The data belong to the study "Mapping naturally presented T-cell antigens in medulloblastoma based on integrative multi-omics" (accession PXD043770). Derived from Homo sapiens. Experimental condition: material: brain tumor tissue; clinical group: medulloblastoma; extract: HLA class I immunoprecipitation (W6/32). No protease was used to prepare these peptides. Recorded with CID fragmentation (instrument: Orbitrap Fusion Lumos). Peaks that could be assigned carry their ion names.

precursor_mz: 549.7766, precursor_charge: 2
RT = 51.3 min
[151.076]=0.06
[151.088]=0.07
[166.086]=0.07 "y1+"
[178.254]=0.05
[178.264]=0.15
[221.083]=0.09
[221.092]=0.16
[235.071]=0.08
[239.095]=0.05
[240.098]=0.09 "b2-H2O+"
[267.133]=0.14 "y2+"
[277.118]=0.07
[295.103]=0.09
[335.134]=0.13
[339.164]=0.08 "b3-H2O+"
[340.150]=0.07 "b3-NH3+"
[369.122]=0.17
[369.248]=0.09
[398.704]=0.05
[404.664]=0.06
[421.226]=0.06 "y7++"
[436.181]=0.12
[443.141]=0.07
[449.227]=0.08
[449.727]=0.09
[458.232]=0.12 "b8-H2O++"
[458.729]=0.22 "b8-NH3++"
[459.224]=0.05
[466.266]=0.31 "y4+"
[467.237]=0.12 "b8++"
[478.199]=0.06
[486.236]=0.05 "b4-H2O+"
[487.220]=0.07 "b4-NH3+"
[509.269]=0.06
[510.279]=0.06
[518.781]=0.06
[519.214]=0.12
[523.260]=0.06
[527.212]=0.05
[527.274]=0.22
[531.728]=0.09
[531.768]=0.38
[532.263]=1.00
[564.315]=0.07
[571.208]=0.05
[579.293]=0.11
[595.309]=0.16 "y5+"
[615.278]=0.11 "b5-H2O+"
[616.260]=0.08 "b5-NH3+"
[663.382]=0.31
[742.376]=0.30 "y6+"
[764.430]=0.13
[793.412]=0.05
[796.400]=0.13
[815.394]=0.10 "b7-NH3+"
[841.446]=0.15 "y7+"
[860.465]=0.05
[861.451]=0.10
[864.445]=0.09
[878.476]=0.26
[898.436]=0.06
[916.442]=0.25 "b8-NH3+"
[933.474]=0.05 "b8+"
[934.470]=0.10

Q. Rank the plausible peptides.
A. QEVFEKATF
Assignment confidence: 99%

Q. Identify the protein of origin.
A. Nucleolin (NCL, P19338), residues 503 to 511.